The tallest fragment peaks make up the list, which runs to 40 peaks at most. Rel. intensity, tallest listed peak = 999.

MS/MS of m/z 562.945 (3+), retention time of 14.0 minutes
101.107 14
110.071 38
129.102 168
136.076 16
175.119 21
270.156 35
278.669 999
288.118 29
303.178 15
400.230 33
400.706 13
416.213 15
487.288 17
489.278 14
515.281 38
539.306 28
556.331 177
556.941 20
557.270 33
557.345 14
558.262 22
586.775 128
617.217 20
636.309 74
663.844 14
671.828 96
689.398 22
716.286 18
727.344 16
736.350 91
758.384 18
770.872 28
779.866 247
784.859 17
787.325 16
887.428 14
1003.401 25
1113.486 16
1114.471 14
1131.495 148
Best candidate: KSEAVGWEEDPRAGR
Probability: 0.99
Chemical formula: C71H111N23O25 | Calculated mass: 1685.8121 Da | Cleavages seen: 11 of 14 | From protein: UPF0235 protein Amuc_1458 (Amuc_1458, B2UL07) | Position in protein: 13-27 | Organism: Akkermansia muciniphila
Ions assigned:
- 101.107: a1
- 175.119: y1
- 270.156: y5-17^2+
- 278.669: y5^2+
- 288.118: int(SEA)
- 303.178: y3
- 400.706: y7^2+
- 416.213: b4
- 487.288: a5
- 515.281: b5
- 539.306: y5-17
- 556.331: y5
- 556.941: p-18^3+
- 557.270: p-17^3+
- 558.262: y9^2+
- 586.775: y10^2+
- 636.309: y11^2+
- 671.828: y12^2+
- 727.344: y13-18^2+
- 736.350: y13^2+
- 758.384: b7
- 779.866: y14^2+
- 887.428: b8
- 1113.486: b10-18
- 1114.471: b10-17
- 1131.495: b10

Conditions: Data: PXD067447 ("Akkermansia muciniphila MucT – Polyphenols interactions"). Species of origin: Akkermansia muciniphila ATCC BAA-835. Recorded for this sample: strain: MucT (ATCC BAA-835); material: cells; medium: basal medium; treatment: vehicle control; time: 21 h. Protein digestion was performed with trypsin. Instrument: Orbitrap Exploris 480, HCD.